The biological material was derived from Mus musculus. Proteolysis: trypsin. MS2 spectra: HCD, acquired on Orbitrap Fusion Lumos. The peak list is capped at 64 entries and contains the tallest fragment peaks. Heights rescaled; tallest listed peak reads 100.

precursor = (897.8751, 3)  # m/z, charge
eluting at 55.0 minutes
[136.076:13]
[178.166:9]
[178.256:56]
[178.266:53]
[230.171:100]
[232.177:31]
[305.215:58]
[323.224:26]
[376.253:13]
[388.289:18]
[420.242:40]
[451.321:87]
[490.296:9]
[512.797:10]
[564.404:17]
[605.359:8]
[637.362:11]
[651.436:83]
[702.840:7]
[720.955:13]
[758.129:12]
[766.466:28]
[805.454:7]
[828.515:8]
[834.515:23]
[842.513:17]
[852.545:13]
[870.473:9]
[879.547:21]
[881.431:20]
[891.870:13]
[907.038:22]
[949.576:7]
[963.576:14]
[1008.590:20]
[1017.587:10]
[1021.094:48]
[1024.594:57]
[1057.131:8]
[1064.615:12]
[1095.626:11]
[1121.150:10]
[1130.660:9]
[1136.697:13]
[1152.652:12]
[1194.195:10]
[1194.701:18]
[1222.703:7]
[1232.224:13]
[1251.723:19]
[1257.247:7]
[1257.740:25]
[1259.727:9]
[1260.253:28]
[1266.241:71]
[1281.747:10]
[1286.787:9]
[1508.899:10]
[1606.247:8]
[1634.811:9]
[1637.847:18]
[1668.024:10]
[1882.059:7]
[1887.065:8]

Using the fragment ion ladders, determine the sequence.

Precursor: m/z 897.8751; charge: 3+; neutral mass: 2690.603 Da.

Reading the y ions from the C-terminus, with water plus a proton (19.018) as the start:
y1 451.321: +432.303 = K(+304.21)
y2 564.404: +113.083 = L/I
y3 651.436: +87.032 = S
y4 766.466: +115.030 = D
y5 879.547: +113.081 = L/I
y6 1008.590: +129.043 = E
y ion 1668.024: +659.434 = residues not identified by this step
How far from the last y ion to MH+? 1023.59 = residues not identified by this step

b series, read from the N-terminus, beginning at a proton (1.007):
b1 420.242: +419.235 = D with the terminal +304.21
b2 852.545: +432.303 = K(+304.21)
b4 1024.594: +172.049 = a gap that may be D + G (this step gives no order)
b5 1095.626: +71.032 = A
b6 1152.652: +57.026 = G
b7 1251.723: +99.071 = V

Across the two ladders, b 1251.723 to the complement of y 1008.590: 432.31 = K(+304.21)

The steps fix [+304.2071]-DK[+304.2071][gap 172.049]AGVK[+304.2071]ELDSLK[+304.2071], where a mass stands for residues that they leave open. Read L as L or I.

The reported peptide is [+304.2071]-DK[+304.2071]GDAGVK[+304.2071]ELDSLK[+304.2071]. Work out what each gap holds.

Gap 172.049 -> GD (172.048)
Total: 2690.596 Da calculated, 2690.603 Da from the precursor.

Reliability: 99%
Interpreted peaks:
451.321  y1
651.436  y3
305.215  whole tag
1024.594  b4
1021.094  b11++
420.242  b1
766.466  y4
834.515  y10++
907.038  b9++
879.547  y5
1008.590  y6
1251.723  b7
564.404  y2
842.513  b8++
963.576  b10++
891.870  precursor-H2O+++
1136.697  y13++
852.545  b2
720.955  y7++
758.129  y13+++
1152.652  b6
1064.615  b12++
1095.626  b5
512.797  b4++
1668.024  y10
1121.150  b13++
605.359  int(K[+304.2071]GD)